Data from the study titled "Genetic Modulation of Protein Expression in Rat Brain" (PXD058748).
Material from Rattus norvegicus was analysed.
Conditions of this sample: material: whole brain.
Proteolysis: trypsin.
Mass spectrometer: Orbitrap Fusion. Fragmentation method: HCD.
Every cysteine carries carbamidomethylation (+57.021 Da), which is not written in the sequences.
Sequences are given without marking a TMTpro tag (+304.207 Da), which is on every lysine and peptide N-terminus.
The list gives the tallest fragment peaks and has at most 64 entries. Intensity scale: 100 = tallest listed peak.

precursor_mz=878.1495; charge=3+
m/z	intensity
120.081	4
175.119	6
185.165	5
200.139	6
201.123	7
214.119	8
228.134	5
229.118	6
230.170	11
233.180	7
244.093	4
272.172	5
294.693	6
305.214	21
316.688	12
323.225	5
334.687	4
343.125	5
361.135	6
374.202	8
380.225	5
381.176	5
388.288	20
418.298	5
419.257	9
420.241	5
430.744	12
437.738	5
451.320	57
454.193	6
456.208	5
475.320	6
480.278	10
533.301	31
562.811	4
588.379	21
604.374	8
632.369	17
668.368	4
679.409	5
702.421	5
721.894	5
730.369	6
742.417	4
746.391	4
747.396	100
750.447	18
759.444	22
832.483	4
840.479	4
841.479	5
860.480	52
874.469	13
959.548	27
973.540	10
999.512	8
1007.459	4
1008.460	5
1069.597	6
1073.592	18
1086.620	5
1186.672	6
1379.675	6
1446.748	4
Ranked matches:
  NNVDLVNIGSTDIVDGNHK 90%
PTMs: only the fixed ones
Formula: C100[13C]14H188N28[15N]4O38
Calculated mass: 2631.4113 Da
Error: +5.8 ppm
Bonds covered: 15 of 18
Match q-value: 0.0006
From protein: Dystrophin (Dmd, P11530)
Organism: Rattus norvegicus
Order not shown by the fragments: G9-D12
Peaks accounted for: 451.320 [y1+], 588.379 [y2+], 294.693 [y2++], 702.421 [y3+], 759.444 [y4+], 380.225 [y4++], 874.469 [y5+], 437.738 [y5++], 973.540 [y6+], 1086.620 [y7+], 1446.748 [y11+], 419.257 [b1+], 533.301 [b2+], 632.369 [b3+], 747.396 [b4+], 860.480 [b5+], 959.548 [b6+], 1073.592 [b7+], 1186.672 [b8+], 742.417 [y4-NH3+], 1069.597 [y7-NH3+], 730.369 [b4-NH3+], 604.374 [a3+], 832.483 [a5+], 200.139 [NI-CO internal], 201.123 [DL-CO internal], 214.119 [NV internal], 228.134 [NI internal], 229.118 [DL internal], 361.135 [GSTD internal], 305.214 [whole tag]